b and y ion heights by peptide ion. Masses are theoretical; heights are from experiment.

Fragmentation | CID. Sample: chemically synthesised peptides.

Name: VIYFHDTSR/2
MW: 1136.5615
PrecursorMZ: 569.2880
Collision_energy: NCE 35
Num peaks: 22
175.119 1 y1
213.160 10 b2
262.151 1 y2
308.146 18 y5++
363.199 11 y3
376.223 12 b3
381.680 8 y6++
388.192 1 b6++
438.716 1 b7++
463.212 100 y7++
478.226 20 y4
482.232 1 b8++
519.754 22 y8++
523.292 3 b4
615.284 43 y5
660.350 6 b5
762.353 36 y6
775.377 8 b6
876.425 1 b7
925.416 61 y7
963.457 1 b8
1038.500 1 y8

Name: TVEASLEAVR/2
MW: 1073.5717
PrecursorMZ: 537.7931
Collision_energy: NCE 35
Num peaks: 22
175.119 3 y1
201.123 22 b2
274.187 3 y2
294.179 1 y5++
330.166 10 b3
337.695 1 y6++
345.224 9 y3
373.214 1 y7++
401.203 12 b4
437.735 12 y8++
474.267 32 y4
487.269 2 y9++
488.235 12 b5
587.351 28 y5
601.319 10 b6
674.383 33 y6
730.362 4 b7
745.420 32 y7
801.399 2 b8
874.463 100 y8
900.467 3 b9
973.531 1 y9

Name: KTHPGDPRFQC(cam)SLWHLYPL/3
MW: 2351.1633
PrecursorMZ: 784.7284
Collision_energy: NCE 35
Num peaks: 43
229.155 2 y2
230.150 1 b2
261.145 1 b5++
318.659 1 b6++
367.185 1 b7++
367.209 1 b3
392.218 2 y3
445.236 1 b8++
464.262 1 b4
471.266 1 y7++
505.302 1 y4
521.283 1 b5
636.310 49 b6
642.361 1 y5
662.814 1 b11++
706.330 1 b12++
733.363 1 b7
762.872 3 b13++
810.411 1 y12++
828.440 1 y6
855.912 1 b14++
858.938 100 y13++
889.464 1 b8
916.451 1 y14++
924.442 4 b15++
941.524 1 y7
944.962 1 y15++
980.984 10 b16++
993.488 6 y16++
1028.556 1 y8
1036.532 1 b9
1062.515 45 b17++
1111.042 2 b18++
1112.542 3 y18++
1164.591 1 b10
1188.587 1 y9
1316.646 1 y10
1324.621 1 b11
1411.654 1 b12
1463.714 1 y11
1524.738 1 b13
1710.817 1 b14
1716.868 1 y13

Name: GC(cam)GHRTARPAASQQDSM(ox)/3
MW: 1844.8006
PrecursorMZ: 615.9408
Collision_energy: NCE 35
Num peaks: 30
206.574 1 b4++
218.059 1 b2
253.085 13 y2
335.148 1 b6++
368.112 3 y3
370.666 1 b7++
412.140 1 b4
448.717 7 b8++
496.171 2 y4
497.243 1 b9++
532.762 4 b10++
553.748 2 y10++
568.241 13 b5
568.281 13 b11++
624.229 1 y5
639.791 2 y12++
669.289 1 b6
675.826 40 b13++
711.261 2 y6
717.841 2 y13++
739.855 59 b14++
740.326 59 b7
782.299 1 y7
786.371 2 y14++
797.369 100 b15++
814.882 10 y15++
840.885 67 b16++
853.336 1 y8
894.897 1 y16++
950.388 2 y9